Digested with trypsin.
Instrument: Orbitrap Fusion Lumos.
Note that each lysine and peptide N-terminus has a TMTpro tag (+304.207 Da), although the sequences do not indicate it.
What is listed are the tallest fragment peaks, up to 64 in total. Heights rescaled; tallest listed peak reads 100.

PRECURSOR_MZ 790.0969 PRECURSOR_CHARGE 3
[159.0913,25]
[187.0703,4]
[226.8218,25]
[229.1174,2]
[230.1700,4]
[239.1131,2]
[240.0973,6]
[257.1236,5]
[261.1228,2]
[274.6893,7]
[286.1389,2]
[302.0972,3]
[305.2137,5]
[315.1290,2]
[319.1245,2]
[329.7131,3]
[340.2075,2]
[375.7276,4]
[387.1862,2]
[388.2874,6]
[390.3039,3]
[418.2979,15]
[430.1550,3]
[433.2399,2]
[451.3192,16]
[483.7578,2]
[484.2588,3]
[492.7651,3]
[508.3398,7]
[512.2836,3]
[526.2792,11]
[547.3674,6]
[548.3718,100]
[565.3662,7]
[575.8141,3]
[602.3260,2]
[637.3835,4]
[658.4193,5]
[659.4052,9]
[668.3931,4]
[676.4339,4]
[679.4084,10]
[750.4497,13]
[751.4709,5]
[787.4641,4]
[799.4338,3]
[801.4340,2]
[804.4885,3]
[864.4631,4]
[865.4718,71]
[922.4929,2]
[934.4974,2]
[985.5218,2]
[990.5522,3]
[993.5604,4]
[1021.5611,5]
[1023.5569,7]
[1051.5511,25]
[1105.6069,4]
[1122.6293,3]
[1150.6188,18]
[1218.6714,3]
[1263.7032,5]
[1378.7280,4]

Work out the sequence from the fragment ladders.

For the precursor at m/z 790.0969 in charge state 3+, the neutral mass is 2367.269 Da.

With water plus a proton (19.018) as the starting point, the y ladder from the C-terminus reads:
y1 451.3192: +432.3014 = K(+304.21)
y2 548.3718: +97.0526 = P
y3 676.4339: +128.0621 = Q
y4 804.4885: +128.0546 = Q
y(n) 990.5522: +186.0637 = perhaps W, or A + D, or E + G (order unknown)
y(n) 1218.6714: +228.1192 = perhaps D + L/I, or E + V (order unknown)
MH+ minus the last y ion: 1149.60 = an open gap

Starting from a proton (1.007), the b series reads from the N-terminus:
b1 418.2979: +417.2906 = L/I with the terminal +304.21
b2 565.3662: +147.0683 = F
b3 679.4084: +114.0422 = N
b4 750.4497: +71.0413 = A
b5 865.4718: +115.0221 = D
b6 1051.5511: +186.0793 = W
b7 1150.6188: +99.0677 = V
b8 1263.7032: +113.0844 = L/I
b9 1378.7280: +115.0248 = D

Sequence with mass gaps: LFNADWVLD<186.0637>QQPK. Read L as L or I.

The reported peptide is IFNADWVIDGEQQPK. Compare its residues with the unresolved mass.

- GE: calculated 186.064, observed 186.0637
The peptide's calculated mass is 2367.272 Da.

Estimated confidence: 99%
Labelled peaks:
Imm-W 159.0913
internal AD 187.0703
internal ID 229.1174
internal QQ 257.1236
y2^2 274.6893
internal IDG 286.1389
internal DGE 302.0972
whole tag 305.2137
internal GEQ 315.1290
a1 390.3039
b1 418.2979
internal DGEQ 430.1550
y1 451.3192
y2 548.3718
b2 565.3662
y3-H2O 658.4193
y3-NH3 659.4052
y3 676.4339
b3 679.4084
b4 750.4497
y4-NH3 787.4641
y4 804.4885
b5 865.4718
y6 990.5522
a6 1023.5569
b6 1051.5511
a7 1122.6293
b7 1150.6188
y8 1218.6714
b8 1263.7032
b9 1378.7280